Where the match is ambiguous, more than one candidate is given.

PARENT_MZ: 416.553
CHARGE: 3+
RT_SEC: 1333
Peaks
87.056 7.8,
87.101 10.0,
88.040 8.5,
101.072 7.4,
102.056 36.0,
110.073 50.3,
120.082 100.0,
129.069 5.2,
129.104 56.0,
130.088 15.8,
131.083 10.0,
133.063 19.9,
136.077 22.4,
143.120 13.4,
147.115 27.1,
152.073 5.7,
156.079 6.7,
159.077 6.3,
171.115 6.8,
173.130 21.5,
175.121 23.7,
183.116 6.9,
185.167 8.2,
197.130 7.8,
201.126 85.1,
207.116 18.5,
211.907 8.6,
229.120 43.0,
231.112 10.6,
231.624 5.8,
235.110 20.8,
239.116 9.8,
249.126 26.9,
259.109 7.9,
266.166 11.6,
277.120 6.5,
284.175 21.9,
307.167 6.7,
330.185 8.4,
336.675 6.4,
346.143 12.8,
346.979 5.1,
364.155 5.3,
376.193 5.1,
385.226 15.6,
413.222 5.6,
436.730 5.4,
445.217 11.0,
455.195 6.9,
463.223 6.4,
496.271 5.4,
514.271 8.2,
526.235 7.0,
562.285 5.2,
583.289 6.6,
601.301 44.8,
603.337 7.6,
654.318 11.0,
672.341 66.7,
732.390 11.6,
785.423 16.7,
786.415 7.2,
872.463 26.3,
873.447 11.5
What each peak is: y1 = 147.115, y2 = 284.175, y3 = 385.226, y4 = 514.271, y5 = 601.301, y6 = 672.341, y6(2+) = 336.675, y7 = 785.423, y8 = 872.463, y8(2+) = 436.730, b2 = 229.120, b3 = 376.193, b4 = 463.223, y1-18 = 129.104, y1-17 = 130.088, y2-18 = 266.166, y4-17(2+) = 249.126, y5-18 = 583.289, y6-18 = 654.318, b4-18 = 445.217, a2 = 201.126, int(AS-28) = 131.083, int(AS) = 159.077, int(FS-28) = 207.116, int(FS) = 235.110, int(TH) = 239.116, int(EF-18) = 259.109, int(EF) = 277.120, int(EFS-18) = 346.143, int(EFS) = 364.155, int(SETH) = 455.195, imm. E = 102.056, imm. H = 110.073, imm. F = 120.082
ID: VEFSIASETHK (confidence 99%)
Molecular formula: C55H86N14O19 | Theoretical neutral mass: 1246.6194 Da | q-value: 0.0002 | Observed mass: 1246.637 Da | Termini: one end was not made by the enzyme | Order taken from the database: V1-E2

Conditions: The origin of the sample is Homo sapiens. The digestion used trypsin. MS/MS on Q Exactive, fragmentation by HCD.